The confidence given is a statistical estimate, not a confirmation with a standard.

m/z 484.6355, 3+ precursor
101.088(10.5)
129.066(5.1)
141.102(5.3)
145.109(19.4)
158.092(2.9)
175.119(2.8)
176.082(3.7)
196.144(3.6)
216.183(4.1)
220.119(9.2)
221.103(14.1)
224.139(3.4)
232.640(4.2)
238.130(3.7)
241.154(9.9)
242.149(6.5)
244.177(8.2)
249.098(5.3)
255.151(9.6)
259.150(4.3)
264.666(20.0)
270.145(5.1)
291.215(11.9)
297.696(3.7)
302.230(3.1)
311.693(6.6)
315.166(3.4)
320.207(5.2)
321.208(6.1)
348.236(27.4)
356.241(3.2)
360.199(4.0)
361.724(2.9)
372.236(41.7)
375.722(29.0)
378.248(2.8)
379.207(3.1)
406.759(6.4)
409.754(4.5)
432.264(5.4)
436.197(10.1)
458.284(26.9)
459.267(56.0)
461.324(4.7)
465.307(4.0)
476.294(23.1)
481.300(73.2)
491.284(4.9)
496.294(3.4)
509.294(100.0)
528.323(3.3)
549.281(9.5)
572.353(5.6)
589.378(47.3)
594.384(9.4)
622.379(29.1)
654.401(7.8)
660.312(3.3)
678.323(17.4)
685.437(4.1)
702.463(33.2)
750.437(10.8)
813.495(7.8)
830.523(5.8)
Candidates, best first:
* [iTRAQ4plex]-AGRIPE[Dehydrated]QILGK[iTRAQ4plex] | medium
* [iTRAQ4plex]-AGRIPE[Dehydrated]IQLGK[iTRAQ4plex] | very low
Neutral mass: 1450.885 Da
Peak labels (first sequence): 702.463 = y5, 622.379 = b5-17, 375.722 = b6^2+, 348.236 = y2, 145.109 = cleaved tag, 291.215 = y1, 750.437 = b6, 813.495 = y6, 311.693 = b5-17^2+, 320.207 = b5^2+, 461.324 = y3, 685.437 = y5-17, 496.294 = b8^2+

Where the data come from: The sample is from Homo sapiens. Sample details: material: brain vessel tissue; groups in itraq mix: control and three intracranial aneurysm subgroups (pooled). Cleaved with trypsin. Setup: LTQ Orbitrap, HCD.